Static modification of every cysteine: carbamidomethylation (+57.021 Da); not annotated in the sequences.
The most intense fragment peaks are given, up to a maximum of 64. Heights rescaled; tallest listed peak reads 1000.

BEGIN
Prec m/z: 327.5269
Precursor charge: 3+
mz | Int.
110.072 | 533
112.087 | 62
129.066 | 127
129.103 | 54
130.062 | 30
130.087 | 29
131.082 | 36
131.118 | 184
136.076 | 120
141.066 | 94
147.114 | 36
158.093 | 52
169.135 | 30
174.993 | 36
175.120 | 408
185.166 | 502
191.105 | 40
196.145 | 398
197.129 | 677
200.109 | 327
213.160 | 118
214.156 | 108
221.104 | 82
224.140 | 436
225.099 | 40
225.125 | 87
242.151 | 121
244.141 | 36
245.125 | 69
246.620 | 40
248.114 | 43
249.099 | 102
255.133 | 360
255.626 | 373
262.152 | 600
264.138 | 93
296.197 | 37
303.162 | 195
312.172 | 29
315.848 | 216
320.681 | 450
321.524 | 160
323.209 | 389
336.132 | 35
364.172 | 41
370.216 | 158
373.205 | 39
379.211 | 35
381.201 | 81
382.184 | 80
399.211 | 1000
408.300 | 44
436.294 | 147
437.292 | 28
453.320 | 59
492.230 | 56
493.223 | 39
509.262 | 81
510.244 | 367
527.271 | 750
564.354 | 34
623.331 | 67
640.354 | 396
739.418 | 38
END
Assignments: {"175.12": "y1 +R", "262.15": "y2 +S", "399.21": "y3 +H", "200.11": "y3^2+", "527.27": "y4 +Q", "264.14": "y4^2+", "640.35": "y5 +L", "320.68": "y5^2+", "739.42": "y6 +V", "370.22": "y6^2+", "242.15": "b2 +QL", "158.09": "y1-NH3", "244.14": "y2-H2O", "245.13": "y2-NH3", "381.20": "y3-H2O", "382.18": "y3-NH3", "191.11": "y3-H2O^2+", "509.26": "y4-H2O", "510.24": "y4-NH3", "255.13": "y4-H2O^2+", "255.63": "y4-NH3^2+", "623.33": "y5-NH3", "224.14": "b2-H2O", "225.13": "b2-NH3", "323.21": "b3-H2O", "436.29": "b4-H2O", "564.35": "b5-H2O", "214.16": "a2", "321.52": "prec-H2O^3+", "185.17": "int(LV-CO)", "213.16": "int(LV)", "225.10": "int(HS)", "379.21": "int(LQH)", "110.07": "imm(H)", "112.09": "imm(R-NH3)"}
Call: QLVLQHSR
Probability: 0.99
Modified residues: none | Elemental formula: C42H73N15O12 | Theoretical neutral mass: 979.5563 Da | Mass error: +2.6 ppm | Intensity explained: 75% | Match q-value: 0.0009 | Neutral mass: 979.559 Da | Order taken from the database: Q1-L2

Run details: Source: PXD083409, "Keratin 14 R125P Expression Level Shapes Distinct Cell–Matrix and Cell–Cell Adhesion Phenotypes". Taxon: Homo sapiens. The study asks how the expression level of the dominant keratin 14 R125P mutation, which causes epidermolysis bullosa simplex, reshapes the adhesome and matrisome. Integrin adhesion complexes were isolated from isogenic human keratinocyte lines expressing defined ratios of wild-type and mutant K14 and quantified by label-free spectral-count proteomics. Conditions of this sample: material: integrin adhesion complexes from keratinocytes; time: 72 h culture; extract: DTBP-crosslinked integrin adhesion complex isolation, in-gel trypsin digestion. The proteins underwent trypsin digestion. What were the spectra measured on? Q Exactive HF.